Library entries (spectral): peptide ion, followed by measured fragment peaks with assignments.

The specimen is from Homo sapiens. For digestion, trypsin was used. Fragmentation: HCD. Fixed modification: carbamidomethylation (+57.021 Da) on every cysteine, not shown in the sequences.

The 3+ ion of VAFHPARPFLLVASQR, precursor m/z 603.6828
101.0713, 3 Q immonium / 102.0552, 4 / 104.0533, 3 / 110.0716, 58 H immonium / 112.0873, 3 R-NH3 immonium / 120.0810, 32 F immonium /
129.1024, 19 / 130.0864, 5 / 136.0758, 10 / 143.1179, 10 a2 / 147.1128, 8 / 164.1183, 3 /
166.0616, 4 / 171.1127, 11 b2 / 175.1190, 14 y1 / 185.1286, 3 / 185.1648, 6 / 199.1806, 12 internal LL-CO /
227.1754, 3 internal LL / 244.1659, 3 / 257.1396, 9 internal FH-CO / 263.1507, 3 / 268.1082, 5 / 275.2074, 4 /
285.1345, 14 internal FH / 325.1978, 5 internal PAR / 356.1728, 4 internal AFH / 415.1635, 5 / 427.2459, 9 a4 / 455.2404, 5 b4 /
461.2480, 6 y4 / 497.9561, 11 y13 3+ / 560.3188, 7 y5 / 605.3171, 4 b6-H2O / 673.4020, 4 y6 / 677.9015, 100 y12 2+ /
746.4315, 15 y13 2+ / 792.9058, 4 / 819.9657, 10 y14 2+ / 1030.6074, 6 y9
Reliability: secure, 99%

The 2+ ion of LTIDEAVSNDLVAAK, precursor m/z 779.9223
129.1025, 13 y1-H2O / 142.1226, 13 / 147.1133, 13 y1 / 187.1439, 88 a2 / 197.1272, 34 b2-H2O / 215.1386, 86 b2 /
218.1507, 15 y2 / 229.1198, 24 internal ID / 245.0769, 13 internal DE / 289.1891, 27 y3 / 310.2131, 17 b3-H2O / 316.1171, 13 internal DEA /
317.1117, 17 internal SND / 330.1698, 23 internal TID / 358.1646, 22 internal IDE / 388.2581, 20 y4 / 429.1984, 12 internal IDEA / 443.2523, 12 b4 /
448.2103, 12 / 459.2134, 13 internal TIDE / 460.1696, 14 / 501.3499, 15 / 529.2653, 14 / 530.2484, 14 /
625.3329, 14 / 632.3313, 30 / 730.4228, 15 y7 / 745.4199, 19 / 817.4440, 100 y8 / 873.4863, 29 /
916.5119, 52 y9 / 917.5350, 26 / 987.5480, 57 y10 / 1116.5856, 44 y11 / 1117.6215, 12 / 1231.6160, 78 y12 /
1344.6825, 45 y13 / 1346.7501, 14 / 1445.8062, 12 / 1446.7911, 14
Reliability: secure, 99%